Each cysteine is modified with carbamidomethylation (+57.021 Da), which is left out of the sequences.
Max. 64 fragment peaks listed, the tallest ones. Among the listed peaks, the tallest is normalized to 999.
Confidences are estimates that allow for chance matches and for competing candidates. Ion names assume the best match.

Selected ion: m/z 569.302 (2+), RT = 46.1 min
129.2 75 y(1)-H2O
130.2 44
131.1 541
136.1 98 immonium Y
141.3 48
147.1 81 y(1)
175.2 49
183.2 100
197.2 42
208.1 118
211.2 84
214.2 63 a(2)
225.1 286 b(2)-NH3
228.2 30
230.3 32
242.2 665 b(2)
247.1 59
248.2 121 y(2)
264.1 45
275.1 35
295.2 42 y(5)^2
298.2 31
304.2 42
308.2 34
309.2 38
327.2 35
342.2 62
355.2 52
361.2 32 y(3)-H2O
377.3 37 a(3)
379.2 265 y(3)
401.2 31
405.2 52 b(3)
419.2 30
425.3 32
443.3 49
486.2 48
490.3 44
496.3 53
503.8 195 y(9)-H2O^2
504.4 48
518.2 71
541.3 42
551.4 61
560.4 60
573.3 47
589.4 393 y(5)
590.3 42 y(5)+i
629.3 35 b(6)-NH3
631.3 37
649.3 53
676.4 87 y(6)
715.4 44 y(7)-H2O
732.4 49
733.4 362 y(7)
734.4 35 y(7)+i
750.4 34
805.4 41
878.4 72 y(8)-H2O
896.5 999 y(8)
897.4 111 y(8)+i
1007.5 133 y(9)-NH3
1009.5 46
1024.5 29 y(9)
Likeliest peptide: LQYGSPIMTK
How sure: 99%
PTMs: none
Chemical formula: C51H84N12O15S
Intensity explained: 64%
Source protein: Putative major capsid protein (SPN3US_0075, G5DEG8)
Position in protein: 464-473
Species: Salmonella phage
Neutral mass: 1136.589 Da
Order not fixed by the main ion series: P6-I7

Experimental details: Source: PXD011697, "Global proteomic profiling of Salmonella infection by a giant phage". The biological source of the sample is Salmonella phage SPN3US. Recorded for this sample: material: cells; medium: M9CA medium with glucose. Digestion protease: trypsin. Data acquired on Orbitrap Fusion Lumos. Expect fragment mass errors of up to 0.5 m/z.